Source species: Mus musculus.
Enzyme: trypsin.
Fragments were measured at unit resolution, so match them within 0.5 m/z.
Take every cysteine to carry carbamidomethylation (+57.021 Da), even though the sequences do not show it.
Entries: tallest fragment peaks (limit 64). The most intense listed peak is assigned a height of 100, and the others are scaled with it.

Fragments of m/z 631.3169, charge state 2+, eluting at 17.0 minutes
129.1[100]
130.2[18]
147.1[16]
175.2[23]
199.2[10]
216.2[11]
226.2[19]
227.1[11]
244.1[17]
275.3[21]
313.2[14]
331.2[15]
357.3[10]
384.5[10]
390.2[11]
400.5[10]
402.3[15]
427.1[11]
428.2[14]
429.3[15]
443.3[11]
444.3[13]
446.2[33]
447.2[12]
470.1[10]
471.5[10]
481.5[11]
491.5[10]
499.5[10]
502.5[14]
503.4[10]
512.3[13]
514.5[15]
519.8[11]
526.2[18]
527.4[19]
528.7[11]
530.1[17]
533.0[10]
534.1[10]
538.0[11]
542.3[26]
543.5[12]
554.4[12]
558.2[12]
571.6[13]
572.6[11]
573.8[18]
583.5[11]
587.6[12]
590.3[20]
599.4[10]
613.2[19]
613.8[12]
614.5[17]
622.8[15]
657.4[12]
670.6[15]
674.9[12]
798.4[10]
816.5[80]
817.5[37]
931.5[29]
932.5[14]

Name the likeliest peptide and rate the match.
DSKDPESLDKK (99%)

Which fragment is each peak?
129.1 y1-H2O, 147.1 y1, 175.2 a2, 275.3 y2, 313.2 b3-H2O, 331.2 b3, 390.2 y3, 428.2 b4-H2O, 446.2 b4, 447.2 b4 isotope, 503.4 y4, 526.2 b5-NH3, 573.8 y10²⁺, 590.3 y5, 798.4 y7-H2O, 816.5 y7, 817.5 y7 isotope, 931.5 y8, 932.5 y8 isotope